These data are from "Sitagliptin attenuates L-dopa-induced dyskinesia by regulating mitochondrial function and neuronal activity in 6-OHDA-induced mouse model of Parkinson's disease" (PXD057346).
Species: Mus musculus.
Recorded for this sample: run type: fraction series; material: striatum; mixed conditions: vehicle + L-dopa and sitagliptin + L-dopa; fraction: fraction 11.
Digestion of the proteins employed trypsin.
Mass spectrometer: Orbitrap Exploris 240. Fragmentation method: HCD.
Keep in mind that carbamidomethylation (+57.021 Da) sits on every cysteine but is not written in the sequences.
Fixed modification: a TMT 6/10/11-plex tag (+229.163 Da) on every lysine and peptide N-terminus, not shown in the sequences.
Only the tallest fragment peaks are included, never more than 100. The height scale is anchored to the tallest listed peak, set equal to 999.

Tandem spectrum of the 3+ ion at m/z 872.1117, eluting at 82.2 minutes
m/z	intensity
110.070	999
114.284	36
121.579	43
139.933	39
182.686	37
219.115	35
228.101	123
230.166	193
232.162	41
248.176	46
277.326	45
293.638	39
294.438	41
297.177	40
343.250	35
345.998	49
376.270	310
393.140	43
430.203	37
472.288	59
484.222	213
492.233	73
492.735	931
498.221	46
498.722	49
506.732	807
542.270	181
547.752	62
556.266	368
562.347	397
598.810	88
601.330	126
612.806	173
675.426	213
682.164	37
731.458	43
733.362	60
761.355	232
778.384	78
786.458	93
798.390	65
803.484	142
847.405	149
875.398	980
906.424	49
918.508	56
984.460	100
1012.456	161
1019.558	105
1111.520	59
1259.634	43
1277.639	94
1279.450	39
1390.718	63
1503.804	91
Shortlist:
  IEECNHVLIEETDQLWK | very high
Molecular formula: C110[13C]8H186N26[15N]2O36S
Monoisotopic mass: 2613.3514 Da
Precursor error: -14.6 ppm
Backbone bonds with an ion: 15 of 16
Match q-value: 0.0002
Protein match: Elongin-A (Eloa, Q8CB77)
Stretches of unproven order: none
Peak assignments:
376.270,y1 +K
562.347,y2 +W
675.426,y3 +L
803.484,y4 +Q
918.508,y5 +D
1019.558,y6 +T
1277.639,y8 +EE
1390.718,y9 +I
1503.804,y10 +L
343.250,b1 +I
472.288,b2 +E
601.330,b3 +E
761.355,b4 +C
875.398,b5 +N
1012.456,b6 +H
506.732,b6++
1111.520,b7 +V
556.266,b7++
612.806,b8++ +L
798.390,b11++ +IEE
906.424,b13++ +TD
786.458,y4-NH3
1259.634,y8-H2O
498.221,b6-NH3++
547.752,b7-NH3++
733.362,a4
847.405,a5
984.460,a6
110.070,imm(H)
230.166,whole tag
498.722,b6-NH3++ 13C